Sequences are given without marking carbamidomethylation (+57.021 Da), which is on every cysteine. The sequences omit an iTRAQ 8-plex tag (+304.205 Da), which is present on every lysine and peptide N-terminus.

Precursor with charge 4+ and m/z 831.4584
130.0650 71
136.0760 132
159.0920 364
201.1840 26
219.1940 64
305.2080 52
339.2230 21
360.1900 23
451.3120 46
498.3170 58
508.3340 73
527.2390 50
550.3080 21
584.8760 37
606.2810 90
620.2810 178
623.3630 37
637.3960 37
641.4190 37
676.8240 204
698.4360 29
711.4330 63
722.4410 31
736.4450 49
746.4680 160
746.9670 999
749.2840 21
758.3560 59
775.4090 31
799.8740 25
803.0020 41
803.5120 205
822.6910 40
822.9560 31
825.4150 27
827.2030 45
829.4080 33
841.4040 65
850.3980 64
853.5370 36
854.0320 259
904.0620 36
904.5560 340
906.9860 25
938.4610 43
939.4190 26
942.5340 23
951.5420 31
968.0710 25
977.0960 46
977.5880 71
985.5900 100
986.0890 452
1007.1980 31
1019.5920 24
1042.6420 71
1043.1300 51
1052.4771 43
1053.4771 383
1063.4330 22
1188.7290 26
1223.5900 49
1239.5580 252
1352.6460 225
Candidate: SGTSWDDWLYTTLPNLKVEGK [99%]
Mods: only the fixed ones; Molecular formula: C131[13C]21H236N35[15N]3O44; Theoretical neutral mass: 3321.8013 Da; Mass error: +1.0 ppm; Share of listed intensity explained: 68%; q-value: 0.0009; Source protein: Flavodoxin-like domain-containing protein (PTTT1_LOCUS35102, A0A8J9X989); Residues: 99-119; Neutral mass: 3321.804 Da; Order taken from the database: S1-T3, S4-D6, V18-E19
Peak identities: imm Y (136.0760), imm W (159.0920), y1 (451.3120), y8³⁺ (498.3170), y2 (508.3340), b3 (550.3080), y5²⁺ (584.8760), y6²⁺ (641.4190), y7²⁺ (698.4360), y4 (736.4450), y8²⁺ (746.9670), y9²⁺ (803.5120), p-NH3⁴⁺ (827.2030), y10²⁺ (854.0320), y11²⁺ (904.5560), b6 (938.4610), y12-H2O²⁺ (977.0960), y12-NH3²⁺ (977.5880), internal PNLKVE (985.5900), y12²⁺ (986.0890), y13²⁺ (1042.6420), b7 (1053.4771), b8 (1239.5580), b9 (1352.6460)

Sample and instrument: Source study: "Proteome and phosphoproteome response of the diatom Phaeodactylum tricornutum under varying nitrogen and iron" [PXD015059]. The biological source of the sample is Phaeodactylum tricornutum. Recorded for this sample: material: cells. The protease here was trypsin. Instrument: LTQ Orbitrap Velos.